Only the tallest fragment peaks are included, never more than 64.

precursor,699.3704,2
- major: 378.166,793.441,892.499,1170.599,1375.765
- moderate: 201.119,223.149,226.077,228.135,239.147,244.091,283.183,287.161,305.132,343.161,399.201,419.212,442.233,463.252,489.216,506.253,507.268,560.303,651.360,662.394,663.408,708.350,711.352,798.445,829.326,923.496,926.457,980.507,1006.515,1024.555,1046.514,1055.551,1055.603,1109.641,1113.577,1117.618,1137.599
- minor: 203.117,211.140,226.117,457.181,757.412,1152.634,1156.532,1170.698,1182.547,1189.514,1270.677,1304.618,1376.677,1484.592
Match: VQDYVMGIAFVR (prob. 0.90)
Mods: none
Molecular formula: C64H100N16O17S
Calculated mass: 1396.7173 Da
Bond coverage: 5 of 11
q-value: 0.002
Measured neutral mass: 1396.726 Da
Order taken from the database: V1-Q2, G7-R12
Peaks accounted for: 228.135 -> b2, 343.161 -> b3, 378.166 -> internal DYV, 662.394 -> y6, 793.441 -> y7, 892.499 -> y8, 1170.599 -> y10

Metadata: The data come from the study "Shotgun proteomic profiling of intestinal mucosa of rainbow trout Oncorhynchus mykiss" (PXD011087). The material is from Oncorhynchus mykiss. Rainbow trout were bath-exposed to Yersinia ruckeri biotype 1 (CSF007-82) or biotype 2 (A7959-11), or mock-exposed to sterile broth, and the posterior intestinal mucosa was sampled to profile proteome changes. Pools of three fish form three biological replicates per group; these runs are the information-dependent acquisition runs at 3 days post exposure. Recorded for this sample: material: posterior intestinal mucosa; treatment: Yersinia ruckeri biotype 2 (A7959-11) bath exposure; time: 3 days post exposure; extract: FASP tryptic digest. The peptides come from proteins digested with trypsin. The data come from TripleTOF 5600.